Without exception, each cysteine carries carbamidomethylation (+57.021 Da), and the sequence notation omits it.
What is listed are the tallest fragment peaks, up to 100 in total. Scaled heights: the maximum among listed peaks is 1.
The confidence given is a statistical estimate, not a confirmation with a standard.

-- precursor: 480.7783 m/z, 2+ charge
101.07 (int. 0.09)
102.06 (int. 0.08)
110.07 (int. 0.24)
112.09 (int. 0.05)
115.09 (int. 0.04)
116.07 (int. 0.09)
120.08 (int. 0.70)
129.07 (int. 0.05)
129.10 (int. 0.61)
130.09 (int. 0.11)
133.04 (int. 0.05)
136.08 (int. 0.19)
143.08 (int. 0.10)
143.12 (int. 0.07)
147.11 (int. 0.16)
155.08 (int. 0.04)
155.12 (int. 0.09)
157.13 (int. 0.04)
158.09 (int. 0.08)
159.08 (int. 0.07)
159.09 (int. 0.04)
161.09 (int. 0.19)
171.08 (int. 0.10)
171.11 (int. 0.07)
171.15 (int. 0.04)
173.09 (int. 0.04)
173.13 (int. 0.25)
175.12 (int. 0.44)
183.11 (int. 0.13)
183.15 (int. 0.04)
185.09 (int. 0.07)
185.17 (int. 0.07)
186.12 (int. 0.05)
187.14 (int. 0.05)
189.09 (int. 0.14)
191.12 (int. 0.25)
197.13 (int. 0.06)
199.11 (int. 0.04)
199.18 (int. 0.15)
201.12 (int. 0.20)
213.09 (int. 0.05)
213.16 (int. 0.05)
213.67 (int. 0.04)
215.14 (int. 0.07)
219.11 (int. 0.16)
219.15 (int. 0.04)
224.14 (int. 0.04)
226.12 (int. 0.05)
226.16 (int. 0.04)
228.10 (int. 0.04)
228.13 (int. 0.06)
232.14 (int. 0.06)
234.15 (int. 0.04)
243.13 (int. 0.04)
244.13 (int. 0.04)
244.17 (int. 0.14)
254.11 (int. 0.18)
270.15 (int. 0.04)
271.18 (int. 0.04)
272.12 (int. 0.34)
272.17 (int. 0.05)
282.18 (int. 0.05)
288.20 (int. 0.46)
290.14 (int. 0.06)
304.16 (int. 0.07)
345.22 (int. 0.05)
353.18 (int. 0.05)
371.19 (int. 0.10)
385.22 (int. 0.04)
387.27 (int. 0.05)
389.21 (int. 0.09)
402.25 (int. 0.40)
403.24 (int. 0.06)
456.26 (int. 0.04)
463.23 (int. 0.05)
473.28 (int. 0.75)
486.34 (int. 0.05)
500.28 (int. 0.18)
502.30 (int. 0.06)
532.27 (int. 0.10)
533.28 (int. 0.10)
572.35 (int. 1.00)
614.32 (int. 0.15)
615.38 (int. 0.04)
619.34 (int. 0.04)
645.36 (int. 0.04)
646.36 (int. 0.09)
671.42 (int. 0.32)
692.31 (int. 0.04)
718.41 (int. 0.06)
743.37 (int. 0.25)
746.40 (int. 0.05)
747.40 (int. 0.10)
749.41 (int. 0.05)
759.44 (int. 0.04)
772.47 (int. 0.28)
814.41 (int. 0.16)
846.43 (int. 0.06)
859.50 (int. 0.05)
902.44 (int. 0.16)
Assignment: TSTVVAGIGR
Confidence: confident
Not ruled out: -
Elemental formula: C40H73N13O14; Calculated mass: 959.5400 Da; Error: +2.1 ppm; Share of listed intensity explained: 36%; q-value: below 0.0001; Protein: Tumor protein D54 (DPMN_069809, A0A9D3Z1V7); Position in protein: 142-151; Precursor neutral mass: 959.542 Da; Order not fixed by the main ion series: none
Peaks accounted for: 572.35 -> y6, 473.28 -> y5, 175.12 -> y1, 402.25 -> y4, 272.12 -> b3-H2O, 671.42 -> y7, 772.47 -> y8, 161.09 -> a2, 189.09 -> b2, 371.19 -> b4-H2O, 171.08 -> b2-H2O, 158.09 -> y1-NH3, 290.14 -> b3, 232.14 -> y2, 228.13 -> int. VAG, 112.09 -> Imm-R-NH3, 859.50 -> y9, 345.22 -> y3, 456.26 -> y5-NH3, 385.22 -> y4-NH3

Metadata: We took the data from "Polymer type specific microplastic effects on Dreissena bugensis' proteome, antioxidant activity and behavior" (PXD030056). Organism: Dreissena rostriformis bugensis. Sample details: material: digestive gland. Digestion enzyme: trypsin. The measurements were made on Q Exactive HF-X.